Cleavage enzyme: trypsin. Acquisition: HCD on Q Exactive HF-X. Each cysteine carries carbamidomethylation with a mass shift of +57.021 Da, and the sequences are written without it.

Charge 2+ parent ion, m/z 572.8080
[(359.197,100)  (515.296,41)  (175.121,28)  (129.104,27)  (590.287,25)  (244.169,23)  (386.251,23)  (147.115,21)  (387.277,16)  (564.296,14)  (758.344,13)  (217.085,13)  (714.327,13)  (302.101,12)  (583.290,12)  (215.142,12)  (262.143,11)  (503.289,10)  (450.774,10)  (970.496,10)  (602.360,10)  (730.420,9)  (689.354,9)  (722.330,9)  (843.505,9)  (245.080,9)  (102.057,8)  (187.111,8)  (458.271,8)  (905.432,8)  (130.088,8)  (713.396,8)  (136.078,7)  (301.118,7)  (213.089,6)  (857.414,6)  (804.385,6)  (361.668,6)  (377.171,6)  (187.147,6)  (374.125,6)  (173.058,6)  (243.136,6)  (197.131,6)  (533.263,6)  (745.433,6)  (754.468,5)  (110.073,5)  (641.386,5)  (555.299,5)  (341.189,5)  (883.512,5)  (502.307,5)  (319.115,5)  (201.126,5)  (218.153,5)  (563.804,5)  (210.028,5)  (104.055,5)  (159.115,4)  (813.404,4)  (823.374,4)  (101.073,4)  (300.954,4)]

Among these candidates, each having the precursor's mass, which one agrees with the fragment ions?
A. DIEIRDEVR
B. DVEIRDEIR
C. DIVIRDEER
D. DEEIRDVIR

It is D, DEEIRDVIR. Number of matched b and y ions: 3 for A, 4 for B, 3 for C and 11 for D.

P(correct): 99%
Annotation:
515.30 → y8 2+
175.12 → y1
386.25 → y6 2+
387.28 → y3
564.30 → precursor-NH3 2+
758.34 → b6
217.09 → a2
450.77 → y7 2+
970.50 → b8
245.08 → b2
102.06 → immonium E
857.41 → b7
374.13 → b3
754.47 → y6-NH3
641.39 → y5-NH3
883.51 → y7-NH3
502.31 → y4
563.80 → precursor-H2O 2+